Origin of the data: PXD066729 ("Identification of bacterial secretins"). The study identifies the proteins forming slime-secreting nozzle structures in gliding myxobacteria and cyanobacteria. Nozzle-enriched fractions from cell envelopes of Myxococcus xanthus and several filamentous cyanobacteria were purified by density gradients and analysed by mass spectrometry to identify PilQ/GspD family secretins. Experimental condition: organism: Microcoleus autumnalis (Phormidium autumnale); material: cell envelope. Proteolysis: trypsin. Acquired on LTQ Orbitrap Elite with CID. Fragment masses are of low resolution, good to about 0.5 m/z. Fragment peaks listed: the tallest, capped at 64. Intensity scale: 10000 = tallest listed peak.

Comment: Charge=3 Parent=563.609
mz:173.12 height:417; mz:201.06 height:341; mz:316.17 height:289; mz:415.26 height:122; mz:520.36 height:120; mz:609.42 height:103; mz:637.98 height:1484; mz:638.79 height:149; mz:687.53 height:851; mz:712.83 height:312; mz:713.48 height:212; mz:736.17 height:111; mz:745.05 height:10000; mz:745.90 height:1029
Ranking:
- TVDVGNPM[Oxidation]LSM[Oxidation]HSIR, probability 0.90
Elemental formula: C69H117N21O24S2
Theoretical neutral mass: 1687.8022 Da
Cleavages seen: 3 of 14
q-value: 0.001
Source protein: M18 family aminopeptidase (MXAN_2382, Q1D9S1)
Position in protein: 415-429
Measured neutral mass: 1687.805 Da
Stretches of unproven order: T1-V2, G5-R15
Ion assignments: 173.12 is a2, 201.06 is b2, 316.17 is b3, 415.26 is b4, 637.98 is y11^2, 687.53 is y12^2, 745.05 is y13^2